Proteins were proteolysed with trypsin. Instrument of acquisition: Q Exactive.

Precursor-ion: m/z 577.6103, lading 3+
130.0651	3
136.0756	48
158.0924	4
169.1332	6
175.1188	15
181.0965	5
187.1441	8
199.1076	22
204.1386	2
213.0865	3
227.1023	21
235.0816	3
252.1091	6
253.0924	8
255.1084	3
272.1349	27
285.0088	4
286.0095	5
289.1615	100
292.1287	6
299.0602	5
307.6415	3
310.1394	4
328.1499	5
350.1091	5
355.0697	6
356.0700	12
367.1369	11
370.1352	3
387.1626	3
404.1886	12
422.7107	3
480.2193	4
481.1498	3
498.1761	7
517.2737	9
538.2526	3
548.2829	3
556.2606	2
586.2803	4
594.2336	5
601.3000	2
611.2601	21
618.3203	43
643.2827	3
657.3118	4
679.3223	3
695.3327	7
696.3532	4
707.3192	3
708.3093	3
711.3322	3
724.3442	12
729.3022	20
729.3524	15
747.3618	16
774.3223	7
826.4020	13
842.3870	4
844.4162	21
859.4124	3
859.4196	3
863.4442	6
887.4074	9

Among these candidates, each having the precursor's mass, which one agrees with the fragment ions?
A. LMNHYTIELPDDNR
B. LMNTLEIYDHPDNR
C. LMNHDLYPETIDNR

It is C, LMNHDLYPETIDNR.

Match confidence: confident, 99%
Fragment annotation: y2 at 289.16, imm Y at 136.08, y5 at 618.32, y2-NH3 at 272.13, int. PE-CO at 199.11, b5 at 611.26, int. PE at 227.10, y7 at 844.42, y6 at 747.36, y6-H2O at 729.35, y1 at 175.12, y7-H2O at 826.40, b6 at 724.34, y3 at 404.19, int. NHD at 367.14, b7 at 887.41, y4 at 517.27, int. HD at 253.09, int. MNHD at 498.18, int. NH at 252.11, int. PET at 328.15, b5-NH3 at 594.23, int. PET-H2O at 310.14, int. NHDL at 480.22, y1-NH3 at 158.09, a6 at 696.35, y3-NH3 at 387.16, a7 at 859.41, y7 2+ at 422.71, b6-NH3 at 707.32, int. PETID at 556.26